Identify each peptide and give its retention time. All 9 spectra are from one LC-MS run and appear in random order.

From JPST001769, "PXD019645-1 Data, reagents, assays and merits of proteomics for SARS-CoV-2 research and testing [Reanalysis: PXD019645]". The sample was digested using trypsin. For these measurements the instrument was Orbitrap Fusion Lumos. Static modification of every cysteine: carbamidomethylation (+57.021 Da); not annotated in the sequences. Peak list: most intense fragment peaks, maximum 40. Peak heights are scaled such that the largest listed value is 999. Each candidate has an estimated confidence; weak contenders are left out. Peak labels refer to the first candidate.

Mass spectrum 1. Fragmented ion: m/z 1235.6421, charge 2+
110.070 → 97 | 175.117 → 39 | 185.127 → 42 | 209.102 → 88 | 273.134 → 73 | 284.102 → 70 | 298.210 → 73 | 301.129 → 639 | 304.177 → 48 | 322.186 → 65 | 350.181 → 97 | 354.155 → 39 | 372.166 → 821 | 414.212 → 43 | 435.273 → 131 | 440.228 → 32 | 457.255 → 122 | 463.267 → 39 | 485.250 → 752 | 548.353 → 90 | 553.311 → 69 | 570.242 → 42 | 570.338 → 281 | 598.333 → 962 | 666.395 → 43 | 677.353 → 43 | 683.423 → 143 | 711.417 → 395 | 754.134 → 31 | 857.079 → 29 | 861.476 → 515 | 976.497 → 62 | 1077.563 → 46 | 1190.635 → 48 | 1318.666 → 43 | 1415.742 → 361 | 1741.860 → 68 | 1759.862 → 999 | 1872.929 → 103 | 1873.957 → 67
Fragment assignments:
mz,ion
1759.86,y18
598.33,b5
372.17,b3
485.25,b4
301.13,b2
861.48,y9
711.42,b6
1415.74,y15
570.34,a5
683.42,a6
435.27,int(HALL)
457.26,a4
1872.93,y19
110.07,immonium H
209.10,int(HA)
298.21,int(ALL)
273.13,a2
1741.86,y18-H2O
322.19,int(HAL)
976.50,y10
1190.64,y12
677.35,y7
185.13,int(AL)
354.16,b3-H2O
175.12,y1
Assignment: YHALLIPSCPGALTDLASSGSLAR
Estimated confidence: 0.99
Elution time: 13.7 minutes

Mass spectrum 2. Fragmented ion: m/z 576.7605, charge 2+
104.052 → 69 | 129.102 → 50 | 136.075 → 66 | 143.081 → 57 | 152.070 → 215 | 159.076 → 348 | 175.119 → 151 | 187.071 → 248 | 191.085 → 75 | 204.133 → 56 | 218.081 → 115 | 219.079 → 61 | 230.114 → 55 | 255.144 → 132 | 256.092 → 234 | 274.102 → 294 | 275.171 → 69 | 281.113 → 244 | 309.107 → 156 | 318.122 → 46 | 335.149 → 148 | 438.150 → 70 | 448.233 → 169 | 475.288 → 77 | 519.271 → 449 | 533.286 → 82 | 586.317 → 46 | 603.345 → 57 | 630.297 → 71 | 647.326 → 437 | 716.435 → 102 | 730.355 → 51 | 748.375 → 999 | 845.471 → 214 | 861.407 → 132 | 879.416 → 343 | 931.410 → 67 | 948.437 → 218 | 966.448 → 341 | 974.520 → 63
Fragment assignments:
mz,ion
748.38,y6
519.27,y4
647.33,y5
159.08,a2
879.42,y7
966.45,y8
274.10,b3
187.07,b2
256.09,b3-H2O
948.44,y8-H2O
448.23,y3
175.12,y1
335.15,y2
861.41,y7-H2O
191.09,int(SM-CO)
630.30,y5-NH3
104.05,immonium M
219.08,int(SM)
230.11,int(TQ)
318.12,y2-NH3
Assignment: DASMTQALCR
Estimated confidence: 0.99
Elution time: 7.5 minutes

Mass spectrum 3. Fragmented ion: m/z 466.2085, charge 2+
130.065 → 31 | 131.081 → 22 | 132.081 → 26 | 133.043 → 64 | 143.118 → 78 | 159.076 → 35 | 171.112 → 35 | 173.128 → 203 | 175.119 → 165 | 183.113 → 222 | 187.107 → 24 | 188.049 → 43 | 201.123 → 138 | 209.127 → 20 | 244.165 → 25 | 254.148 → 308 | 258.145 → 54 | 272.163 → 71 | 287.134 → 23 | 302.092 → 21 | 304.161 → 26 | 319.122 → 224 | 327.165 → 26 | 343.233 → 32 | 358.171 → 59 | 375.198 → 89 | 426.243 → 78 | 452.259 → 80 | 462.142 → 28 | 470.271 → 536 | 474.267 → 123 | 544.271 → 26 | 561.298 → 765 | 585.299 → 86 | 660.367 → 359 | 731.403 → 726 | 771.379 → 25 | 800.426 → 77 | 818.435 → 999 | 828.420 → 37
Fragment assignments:
mz,ion
470.27,y4
319.12,a2
175.12,y1
585.30,y5
452.26,y4-H2O
133.04,a1
462.14,b3
771.38,y6
Assignment: CWDPTPR
Estimated confidence: 0.95
Elution time: 6.1 minutes

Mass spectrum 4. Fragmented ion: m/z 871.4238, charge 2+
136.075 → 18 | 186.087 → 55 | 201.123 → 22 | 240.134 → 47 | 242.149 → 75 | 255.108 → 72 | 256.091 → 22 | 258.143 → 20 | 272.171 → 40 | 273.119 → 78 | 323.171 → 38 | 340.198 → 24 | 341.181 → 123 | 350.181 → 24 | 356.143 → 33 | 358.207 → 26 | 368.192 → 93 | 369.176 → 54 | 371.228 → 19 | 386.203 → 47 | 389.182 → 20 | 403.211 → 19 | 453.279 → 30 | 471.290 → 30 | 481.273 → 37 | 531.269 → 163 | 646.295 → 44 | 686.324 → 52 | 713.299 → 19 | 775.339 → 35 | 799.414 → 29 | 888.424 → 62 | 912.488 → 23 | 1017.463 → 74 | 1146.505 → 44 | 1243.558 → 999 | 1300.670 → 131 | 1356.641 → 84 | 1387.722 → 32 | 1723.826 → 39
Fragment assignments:
mz,ion
1243.56,y10
531.27,y4
368.19,b4-H2O
1356.64,y11
273.12,b3
1017.46,y8
255.11,b3-H2O
888.42,y7
186.09,b2
369.18,b4-NH3
240.13,int(GSL-H2O)
386.20,b4
646.30,y5
1146.51,y9
272.17,y2
481.27,b5-H2O
775.34,y6
356.14,int(PEE)
358.21,a4
201.12,int(SL)
256.09,b3-NH3
258.14,int(GSL)
713.30,int(PEELED)
371.23,int(GSLL)
403.21,y3
Assignment: QGSLLPEELEDQMPR
Estimated confidence: 0.99
Probably co-isolated: AGLLSPYQILHECLK, 2+, precursor 871.47. Ions: b3 242.15, y5 686.32, y6 799.41, y10 1300.67
Elution time: 12.9 minutes

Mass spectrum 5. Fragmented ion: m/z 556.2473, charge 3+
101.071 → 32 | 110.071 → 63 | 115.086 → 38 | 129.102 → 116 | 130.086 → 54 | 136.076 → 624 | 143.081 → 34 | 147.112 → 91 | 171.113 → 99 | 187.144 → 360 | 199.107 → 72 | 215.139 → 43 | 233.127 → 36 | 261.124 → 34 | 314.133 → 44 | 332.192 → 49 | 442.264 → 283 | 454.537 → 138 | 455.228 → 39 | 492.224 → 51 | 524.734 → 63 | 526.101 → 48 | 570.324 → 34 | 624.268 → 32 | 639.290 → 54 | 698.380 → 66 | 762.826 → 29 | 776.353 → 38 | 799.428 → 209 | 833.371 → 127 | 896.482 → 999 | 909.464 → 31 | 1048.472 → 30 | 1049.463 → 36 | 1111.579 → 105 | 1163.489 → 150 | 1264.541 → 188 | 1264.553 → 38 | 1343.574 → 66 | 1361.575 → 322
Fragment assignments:
mz,ion
136.08,immonium Y
1361.58,y12
1264.54,y11
1163.49,y10
454.54,y12^3+
833.37,y7
129.10,y1-H2O
171.11,int(PT-CO)
147.11,y1
199.11,int(PT)
1343.57,y12-H2O
524.73,y9^2+
110.07,immonium H
639.29,y5
130.09,y1-NH3
492.22,y4
332.19,y3
314.13,int(PTD)
776.35,y6
115.09,a2
233.13,int(YP-CO)
261.12,int(YP)
143.08,b2
624.27,y11-NH3^2+
101.07,immonium Q
1048.47,y9
762.83,y13^2+
Assignment: AAYPTDSQGHFCGQK
Estimated confidence: 0.99
Elution time: 4.6 minutes

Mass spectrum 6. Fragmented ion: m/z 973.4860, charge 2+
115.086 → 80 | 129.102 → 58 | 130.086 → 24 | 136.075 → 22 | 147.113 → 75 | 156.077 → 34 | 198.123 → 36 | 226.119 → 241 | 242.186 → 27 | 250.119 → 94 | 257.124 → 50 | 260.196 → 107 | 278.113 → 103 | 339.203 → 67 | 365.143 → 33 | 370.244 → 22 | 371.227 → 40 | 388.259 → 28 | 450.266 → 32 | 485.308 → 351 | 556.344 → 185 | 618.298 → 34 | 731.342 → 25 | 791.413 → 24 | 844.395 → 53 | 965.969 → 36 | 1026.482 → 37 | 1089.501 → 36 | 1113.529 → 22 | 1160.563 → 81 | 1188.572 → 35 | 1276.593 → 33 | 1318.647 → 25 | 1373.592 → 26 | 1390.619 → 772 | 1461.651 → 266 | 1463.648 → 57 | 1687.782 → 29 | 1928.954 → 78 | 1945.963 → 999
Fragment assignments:
mz,ion
1945.96,prec
1390.62,b13
485.31,y4
1461.65,b14
226.12,int(PQ)
556.34,y5
260.20,y2
278.11,b2
250.12,a2
1160.56,a11
147.11,y1
339.20,int(PQL)
129.10,y1-H2O
844.40,b7
371.23,y3-NH3
1089.50,b10
198.12,int(PQ-CO)
1188.57,b11
618.30,b5
365.14,b3
388.26,y3
242.19,y2-H2O
1373.59,b13-NH3
731.34,b14^2+
791.41,y15^2+
130.09,y1-NH3
370.24,y3-H2O
136.08,immonium Y
Assignment: NYSPRPESGTVSDAPQLK
Estimated confidence: 0.99
Elution time: 6.4 minutes

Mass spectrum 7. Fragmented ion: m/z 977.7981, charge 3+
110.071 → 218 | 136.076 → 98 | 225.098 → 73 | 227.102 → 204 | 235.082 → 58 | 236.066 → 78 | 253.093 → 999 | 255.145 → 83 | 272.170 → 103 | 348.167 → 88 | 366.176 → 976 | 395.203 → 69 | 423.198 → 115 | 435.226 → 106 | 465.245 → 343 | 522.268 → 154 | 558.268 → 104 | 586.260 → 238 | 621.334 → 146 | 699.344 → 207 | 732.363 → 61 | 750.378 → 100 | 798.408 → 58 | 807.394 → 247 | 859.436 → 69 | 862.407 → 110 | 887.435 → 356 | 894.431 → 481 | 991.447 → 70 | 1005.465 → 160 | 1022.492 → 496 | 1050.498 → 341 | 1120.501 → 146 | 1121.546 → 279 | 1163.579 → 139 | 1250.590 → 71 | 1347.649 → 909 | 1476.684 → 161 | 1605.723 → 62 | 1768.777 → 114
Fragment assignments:
mz,ion
253.09,b2
366.18,b3
1347.65,y12
1022.49,y9
894.43,y8
887.44,b8
465.25,b4
1050.50,b9
1121.55,y10
807.39,y7
586.26,int(PSTHY)
110.07,immonium H
699.34,int(PSTHYI)
227.10,int(EP)
1476.68,y13
1005.47,y9-NH3
522.27,y4
621.33,y5
1163.58,b10
423.20,int(PSTH)
1768.78,y15
272.17,y2
750.38,b7
136.08,immonium Y
348.17,b3-H2O
255.15,y2-NH3
225.10,a2
1250.59,y11
395.20,y7-H2O^2+
859.44,a8
1605.72,y14
732.36,b7-H2O
235.08,b2-H2O
Assignment: DHLVPSTHYIYEEPEVQSGEVSYPR
Estimated confidence: 0.99
Elution time: 10.2 minutes

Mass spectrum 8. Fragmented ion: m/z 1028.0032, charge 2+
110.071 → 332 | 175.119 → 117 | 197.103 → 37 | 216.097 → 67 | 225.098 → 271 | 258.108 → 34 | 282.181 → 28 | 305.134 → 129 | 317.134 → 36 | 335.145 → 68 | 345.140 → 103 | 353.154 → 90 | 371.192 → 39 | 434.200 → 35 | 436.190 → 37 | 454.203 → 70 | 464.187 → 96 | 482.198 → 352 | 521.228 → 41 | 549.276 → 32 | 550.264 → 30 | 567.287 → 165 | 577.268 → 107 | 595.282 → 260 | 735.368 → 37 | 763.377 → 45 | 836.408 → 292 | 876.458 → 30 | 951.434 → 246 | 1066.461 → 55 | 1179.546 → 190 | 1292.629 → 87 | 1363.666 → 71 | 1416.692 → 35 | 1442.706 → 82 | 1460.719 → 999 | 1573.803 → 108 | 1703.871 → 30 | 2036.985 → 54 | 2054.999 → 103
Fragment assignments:
mz,ion
1460.72,y14
482.20,b4
110.07,immonium H
836.41,y8
225.10,b2
595.28,b5
951.43,y9
1179.55,y11
567.29,a5
175.12,y1
1573.80,y15
577.27,b5-H2O
345.14,int(SQE)
2055.00,prec
464.19,b4-H2O
353.15,b3
1292.63,y12
1442.71,y14-H2O
1363.67,y13
454.20,a4
335.15,b3-H2O
216.10,int(SQ)
1066.46,y10
763.38,b7
521.23,y5
371.19,int(QEL)
735.37,y7
197.10,a2
434.20,y4
258.11,int(QE)
876.46,b8
282.18,int(LPA)
Assignment: HSQELPAILDDTTLSGSDR
Estimated confidence: 0.99
Elution time: 11.4 minutes

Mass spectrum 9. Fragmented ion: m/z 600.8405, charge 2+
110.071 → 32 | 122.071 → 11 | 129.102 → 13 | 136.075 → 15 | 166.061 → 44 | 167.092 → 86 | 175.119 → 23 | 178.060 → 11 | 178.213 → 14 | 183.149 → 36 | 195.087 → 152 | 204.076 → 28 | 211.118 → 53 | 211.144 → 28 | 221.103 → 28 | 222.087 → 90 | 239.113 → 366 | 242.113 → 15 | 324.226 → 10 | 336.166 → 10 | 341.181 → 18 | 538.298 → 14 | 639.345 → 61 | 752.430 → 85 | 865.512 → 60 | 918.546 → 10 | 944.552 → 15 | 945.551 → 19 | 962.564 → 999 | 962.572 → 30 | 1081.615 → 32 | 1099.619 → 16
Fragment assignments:
mz,ion
962.56,y8
239.11,b2
752.43,y6
639.35,y5
865.51,y7
211.12,a2
183.15,int(PL-CO)
1081.62,y9-H2O
110.07,immonium H
211.14,int(PL)
221.10,b2-H2O
175.12,y1
1099.62,y9
136.08,immonium Y
944.55,y8-H2O
538.30,y4
324.23,int(PLL)
336.17,b3
Assignment: THPLLTSLYR
Estimated confidence: 0.99
Elution time: 8.1 minutes